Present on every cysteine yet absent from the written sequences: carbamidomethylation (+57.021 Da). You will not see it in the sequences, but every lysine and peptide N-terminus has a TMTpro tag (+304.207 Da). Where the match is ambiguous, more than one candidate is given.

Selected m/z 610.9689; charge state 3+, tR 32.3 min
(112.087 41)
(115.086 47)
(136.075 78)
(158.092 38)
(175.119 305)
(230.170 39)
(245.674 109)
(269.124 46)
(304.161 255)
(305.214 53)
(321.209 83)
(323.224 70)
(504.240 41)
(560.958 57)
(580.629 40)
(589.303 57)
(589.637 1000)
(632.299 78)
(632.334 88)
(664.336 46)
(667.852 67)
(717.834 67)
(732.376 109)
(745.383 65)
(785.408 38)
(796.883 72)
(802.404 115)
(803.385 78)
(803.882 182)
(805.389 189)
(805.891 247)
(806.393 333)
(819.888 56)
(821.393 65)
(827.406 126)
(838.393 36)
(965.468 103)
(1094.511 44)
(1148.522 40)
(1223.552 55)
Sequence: M[Oxidation]REEYGIQAEER
Match confidence: firm, 99%
Modified residues: oxidation on M1; Monoisotopic mass: 1829.8903 Da; Neutral mass: 1829.885 Da; Order taken from the database: M1-R2, A9-E10
Peak annotations: 175.119 is y1; 304.161 is y2; 504.240 is y4; 632.299 is y5; 745.383 is y6; 802.404 is y7; 965.468 is y8; 1094.511 is y9; 1223.552 is y10; 664.336 is b8(2+); 158.092 is y1-17; 819.888 is b11-18(2+); 589.637 is parent-64(3+); 112.087 is R-17 immonium; 136.075 is Y immonium; 305.214 is tag ion

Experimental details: The origin of the sample is Homo sapiens. Protease used: trypsin. Data were collected with HCD fragmentation on Orbitrap Exploris 480.